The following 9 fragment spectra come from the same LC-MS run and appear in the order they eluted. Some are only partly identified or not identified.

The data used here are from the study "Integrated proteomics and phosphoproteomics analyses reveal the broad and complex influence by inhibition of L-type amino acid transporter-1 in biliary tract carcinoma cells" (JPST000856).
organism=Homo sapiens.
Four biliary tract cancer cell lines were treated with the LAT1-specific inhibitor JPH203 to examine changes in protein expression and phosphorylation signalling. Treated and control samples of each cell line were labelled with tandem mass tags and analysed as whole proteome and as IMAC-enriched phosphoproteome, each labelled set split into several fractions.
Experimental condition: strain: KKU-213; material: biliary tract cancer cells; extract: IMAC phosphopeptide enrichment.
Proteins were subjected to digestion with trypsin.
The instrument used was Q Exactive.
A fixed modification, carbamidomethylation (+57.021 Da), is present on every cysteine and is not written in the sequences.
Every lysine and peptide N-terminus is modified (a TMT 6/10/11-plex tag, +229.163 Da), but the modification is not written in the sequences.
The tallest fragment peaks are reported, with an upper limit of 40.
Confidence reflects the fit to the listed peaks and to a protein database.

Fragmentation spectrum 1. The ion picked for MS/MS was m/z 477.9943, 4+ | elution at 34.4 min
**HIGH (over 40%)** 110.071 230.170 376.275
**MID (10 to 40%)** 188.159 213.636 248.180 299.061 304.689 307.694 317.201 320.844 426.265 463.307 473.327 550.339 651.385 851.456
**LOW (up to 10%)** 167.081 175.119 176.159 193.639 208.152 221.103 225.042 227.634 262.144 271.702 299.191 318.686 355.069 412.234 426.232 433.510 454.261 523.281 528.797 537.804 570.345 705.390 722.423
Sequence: SHS[Phospho]LSQHTATSSK
Posterior probability: 0.98
Stretches of unproven order: S3-Q6, H7-T8
Fragment ions: y1+ = 376.28; y2+ = 463.31; y3+ = 550.34; y4+ = 651.39; y5+ = 722.42; y7+++ = 320.84; b1+ = 317.20; b2+ = 454.26; b2++ = 227.63; y5-NH3+ = 705.39; b3-H3PO4+ = 523.28; b3-H3PO4++ = 262.14; b4-H3PO4++ = 318.69; b6-H3PO4+ = 851.46; b6-H3PO4++ = 426.23; a2+ = 426.27; imm H = 110.07; whole tag = 230.17

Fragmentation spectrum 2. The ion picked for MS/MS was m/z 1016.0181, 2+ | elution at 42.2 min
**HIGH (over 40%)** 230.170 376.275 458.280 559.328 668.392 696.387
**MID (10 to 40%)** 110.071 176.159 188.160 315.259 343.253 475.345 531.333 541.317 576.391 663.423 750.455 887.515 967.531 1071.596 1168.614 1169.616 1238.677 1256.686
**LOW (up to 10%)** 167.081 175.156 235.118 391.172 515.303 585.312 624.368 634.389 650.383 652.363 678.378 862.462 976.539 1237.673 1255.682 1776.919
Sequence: IDTHPS[Phospho]PSHSSTVK
Posterior probability: 0.99
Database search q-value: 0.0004
Stretches of unproven order: P5-S6, P7-S8
Fragment ions: y1+ = 376.28; y2+ = 475.35; y3+ = 576.39; y4+ = 663.42; y5+ = 750.46; y6+ = 887.52; y8+ = 1071.60; b1+ = 343.25; b2+ = 458.28; b3+ = 559.33; b4+ = 696.39; y10-H3PO4+ = 1237.67; b3-H2O+ = 541.32; b4-H2O+ = 678.38; b6-H3PO4+ = 862.46; a1+ = 315.26; a3+ = 531.33; a4+ = 668.39; int(HP) = 235.12; imm H = 110.07; whole tag = 230.17

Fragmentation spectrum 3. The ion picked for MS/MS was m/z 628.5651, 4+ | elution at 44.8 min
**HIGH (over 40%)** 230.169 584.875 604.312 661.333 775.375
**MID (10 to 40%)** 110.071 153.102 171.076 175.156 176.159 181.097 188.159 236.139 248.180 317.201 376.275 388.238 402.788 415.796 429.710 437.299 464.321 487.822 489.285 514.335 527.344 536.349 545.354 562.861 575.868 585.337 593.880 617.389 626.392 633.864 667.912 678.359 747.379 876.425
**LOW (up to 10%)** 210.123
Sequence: SATDGNTSTT[Phospho]PPTS[Phospho]AKK
Posterior probability: 0.55
Lower-ranked matches: SATDGNTS[Phospho]TTPPTS[Phospho]AKK - 0.25; SATDGNTST[Phospho]TPPTS[Phospho]AKK - 0.15
Localization is not certain.
Fragment ions for the leading candidate: y1+ = 376.28; y3++ = 402.79; y6++ = 585.34; y7++ = 633.86; b1+ = 317.20; b2+ = 388.24; b3+ = 489.29; b4+ = 604.31; b5+ = 661.33; b6+ = 775.38; b7+ = 876.43; y4-H3PO4++ = 437.30; y5-H3PO4++ = 487.82; y6-H3PO4++ = 536.35; y7-H3PO4++ = 584.88; a6+ = 747.38; whole tag = 230.17

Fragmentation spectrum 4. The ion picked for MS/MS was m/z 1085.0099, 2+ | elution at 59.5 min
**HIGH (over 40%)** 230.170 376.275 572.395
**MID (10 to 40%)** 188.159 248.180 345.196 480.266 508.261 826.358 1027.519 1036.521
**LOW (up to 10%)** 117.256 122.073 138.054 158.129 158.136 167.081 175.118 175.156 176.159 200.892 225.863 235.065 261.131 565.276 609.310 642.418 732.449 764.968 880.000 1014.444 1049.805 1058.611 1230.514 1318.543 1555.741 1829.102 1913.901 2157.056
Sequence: DYTGCSTSESLS[Phospho]PVK
Posterior probability: 0.85
Lower-ranked matches: DYTGCSTSES[Phospho]LSPVK - 0.10
Localization is not certain.
Stretches of unproven order: G4-C5, S6-T7, S8-E9, S10-S12, P13-V14
Fragment ions for the leading candidate: y1+ = 376.28; y3+ = 572.40; b1+ = 345.20; b2+ = 508.26; b3+ = 609.31; b5+ = 826.36; b7+ = 1014.44; b9+ = 1230.51; a2+ = 480.27; whole tag = 230.17

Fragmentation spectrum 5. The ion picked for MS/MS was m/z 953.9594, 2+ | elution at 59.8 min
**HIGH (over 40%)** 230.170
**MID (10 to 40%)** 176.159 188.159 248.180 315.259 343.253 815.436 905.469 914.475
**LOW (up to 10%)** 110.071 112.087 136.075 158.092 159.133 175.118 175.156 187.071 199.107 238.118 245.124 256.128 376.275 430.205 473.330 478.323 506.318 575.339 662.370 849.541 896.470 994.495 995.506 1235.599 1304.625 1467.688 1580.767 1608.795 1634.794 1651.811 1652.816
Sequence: LYS[Phospho]SGSSTPTGLAGGSR
Posterior probability: 0.55
Lower-ranked matches: LYSSGSST[Phospho]PTGLAGGSR - 0.15; LYSS[Phospho]GSSTPTGLAGGSR - 0.10
Localization is not certain.
Fragment ions for the leading candidate: y1+ = 175.12; y9+ = 815.44; b1+ = 343.25; b2+ = 506.32; y1-NH3+ = 158.09; y2-NH3+ = 245.12; y5-NH3+ = 430.21; b3-H3PO4+ = 575.34; b4-H3PO4+ = 662.37; b8-H3PO4+ = 994.50; b16-H3PO4+ = 1634.79; a1+ = 315.26; a2+ = 478.32; int(PTG-H2O) = 238.12; int(PTG) = 256.13; imm R-NH3 = 112.09; imm Y = 136.08; whole tag = 230.17

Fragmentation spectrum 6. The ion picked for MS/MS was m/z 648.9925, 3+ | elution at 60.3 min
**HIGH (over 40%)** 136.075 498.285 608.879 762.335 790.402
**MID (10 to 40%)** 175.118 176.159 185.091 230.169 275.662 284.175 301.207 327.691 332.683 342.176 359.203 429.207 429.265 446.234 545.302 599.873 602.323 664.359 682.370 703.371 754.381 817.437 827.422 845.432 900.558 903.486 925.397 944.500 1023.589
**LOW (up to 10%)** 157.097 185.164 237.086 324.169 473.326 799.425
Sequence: AQS[Phospho]PSYVISTGVSPSR
Posterior probability: 0.99
Stretches of unproven order: S3-V7, P14-S15
Fragment ions: y1+ = 175.12; y3+ = 359.20; y4+ = 446.23; y5+ = 545.30; y6+ = 602.32; y7+ = 703.37; y8+ = 790.40; y9+ = 903.49; b1+ = 301.21; b2+ = 429.27; y3-NH3+ = 342.18; y4-NH3+ = 429.21; b3-H3PO4+ = 498.29; b5-H3PO4+ = 682.37; b5-H2O+ = 762.34; b6-H3PO4+ = 845.43; b6-H2O+ = 925.40; b7-H3PO4+ = 944.50; int(GV) = 157.10; int(PS) = 185.09; imm Y = 136.08; whole tag = 230.17

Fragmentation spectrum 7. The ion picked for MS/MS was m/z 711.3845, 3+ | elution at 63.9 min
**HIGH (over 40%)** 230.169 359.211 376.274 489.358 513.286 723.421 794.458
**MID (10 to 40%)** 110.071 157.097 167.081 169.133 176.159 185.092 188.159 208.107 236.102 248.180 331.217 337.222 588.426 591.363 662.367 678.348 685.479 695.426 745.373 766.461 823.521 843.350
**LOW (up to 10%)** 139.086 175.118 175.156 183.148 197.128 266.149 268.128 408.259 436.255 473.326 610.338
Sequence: EPGPIAPSTNSS[Phospho]PVLK
Posterior probability: 0.70
Lower-ranked matches: EPGPIAPSTNS[Phospho]SPVLK - 0.15; EPGPIAPST[Phospho]NSSPVLK - 0.05; EPGPIAPS[Phospho]TNSSPVLK - 0.05
Localization is not certain.
Fragment ions for the leading candidate: y1+ = 376.27; y2+ = 489.36; y3+ = 588.43; y4+ = 685.48; b1+ = 359.21; b3+ = 513.29; b4+ = 610.34; b5+ = 723.42; b6+ = 794.46; a1+ = 331.22; a5+ = 695.43; a6+ = 766.46; int(PS-CO) = 157.10; int(PS-H2O) = 167.08; int(PV-CO) = 169.13; int(PS) = 185.09; int(PV) = 197.13; int(PGPIA) = 436.26; whole tag = 230.17

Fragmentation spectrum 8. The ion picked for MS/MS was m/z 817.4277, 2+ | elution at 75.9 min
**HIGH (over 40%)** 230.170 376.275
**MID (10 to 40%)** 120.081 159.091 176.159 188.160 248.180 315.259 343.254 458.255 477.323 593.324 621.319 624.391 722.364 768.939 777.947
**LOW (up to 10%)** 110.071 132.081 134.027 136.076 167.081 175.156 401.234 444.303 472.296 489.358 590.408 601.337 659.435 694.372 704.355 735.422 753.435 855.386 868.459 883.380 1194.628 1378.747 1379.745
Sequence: LEES[Phospho]FETLK
Posterior probability: 0.98
Stretches of unproven order: S4-E6
Fragment ions: y1+ = 376.28; y2+ = 489.36; y3+ = 590.41; b1+ = 343.25; b2+ = 472.30; b3+ = 601.34; a1+ = 315.26; a2+ = 444.30; imm F = 120.08; whole tag = 230.17

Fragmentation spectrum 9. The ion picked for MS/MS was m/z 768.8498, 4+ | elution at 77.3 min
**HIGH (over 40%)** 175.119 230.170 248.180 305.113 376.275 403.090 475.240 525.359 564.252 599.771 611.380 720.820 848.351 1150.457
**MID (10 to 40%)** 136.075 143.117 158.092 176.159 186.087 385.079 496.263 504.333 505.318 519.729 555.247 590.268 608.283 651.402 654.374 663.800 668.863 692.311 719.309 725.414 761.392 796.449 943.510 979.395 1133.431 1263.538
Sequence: SHTVAAQLENY[Phospho]GM[Oxidation]PFS[Phospho]RTEDGK
Posterior probability: 0.25
Lower-ranked matches: SHTVAAQLENYGM[Oxidation]PFS[Phospho]RT[Phospho]EDGK - 0.20; SHTVAAQLENY[Phospho]GM[Oxidation]PFSRT[Phospho]EDGK - 0.15
Localization is not certain.
Fragment ions for the leading candidate: y1+ = 376.28; b4+ = 654.37; b5+ = 725.41; b6+ = 796.45; y5-NH3+ = 761.39; imm Y = 136.08; whole tag = 230.17